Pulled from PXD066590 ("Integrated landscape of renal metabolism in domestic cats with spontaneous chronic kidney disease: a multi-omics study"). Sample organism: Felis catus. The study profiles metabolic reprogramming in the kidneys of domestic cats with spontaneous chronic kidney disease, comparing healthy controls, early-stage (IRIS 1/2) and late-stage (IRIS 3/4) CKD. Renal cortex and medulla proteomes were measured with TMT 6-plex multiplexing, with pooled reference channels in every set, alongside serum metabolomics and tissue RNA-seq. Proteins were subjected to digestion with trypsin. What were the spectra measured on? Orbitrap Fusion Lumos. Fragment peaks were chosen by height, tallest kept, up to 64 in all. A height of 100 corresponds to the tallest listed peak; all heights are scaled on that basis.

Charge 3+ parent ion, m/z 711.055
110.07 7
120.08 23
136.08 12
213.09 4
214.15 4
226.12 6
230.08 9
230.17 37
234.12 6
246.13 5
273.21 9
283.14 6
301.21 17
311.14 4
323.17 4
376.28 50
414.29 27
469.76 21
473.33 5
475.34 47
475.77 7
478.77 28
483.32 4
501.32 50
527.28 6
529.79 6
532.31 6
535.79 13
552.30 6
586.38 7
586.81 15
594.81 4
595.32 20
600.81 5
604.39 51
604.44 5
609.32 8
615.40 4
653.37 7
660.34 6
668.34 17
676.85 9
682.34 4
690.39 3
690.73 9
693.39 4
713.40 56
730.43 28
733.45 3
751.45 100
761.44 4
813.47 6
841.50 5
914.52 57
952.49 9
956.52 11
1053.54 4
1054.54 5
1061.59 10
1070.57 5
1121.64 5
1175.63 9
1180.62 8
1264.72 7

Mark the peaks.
{"376.28": "y1+", "475.34": "y2+", "604.39": "y3+", "751.45": "y4+", "914.52": "y5+", "1061.59": "y6+", "1175.63": "y7+", "841.50": "b6+", "956.52": "b7+", "478.77": "b7++", "1070.57": "b8+", "535.79": "b8++", "609.32": "b9++", "586.38": "y3-H2O+", "733.45": "y4-H2O+", "469.76": "b7-H2O++", "1053.54": "b8-NH3+", "527.28": "b8-NH3++", "600.81": "b9-NH3++", "682.34": "b10-NH3++", "213.09": "internal PD", "230.08": "internal DN", "283.14": "internal FY-CO", "311.14": "internal FY", "120.08": "F immonium", "136.08": "Y immonium", "230.17": "cleaved tag", "1054.54": "b8-NH3+ isotope"}

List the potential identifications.
AISPDK[+229.1629]DNFYFEVK[+229.1629]
Probability: 0.99
Also possible: nothing close

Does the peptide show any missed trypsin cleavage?
missed=1; after K6.

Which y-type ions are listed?
y1, y2, y3, y4, y5, y6 and y7.

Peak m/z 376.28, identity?
m/z 376.28 is due to y1+, that is, the last residue (K), charge 1+.

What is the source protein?
proton-translocating NAD(P)(+) transhydrogenase (NNT, A0ABI7ZK95), residues 400 to 413.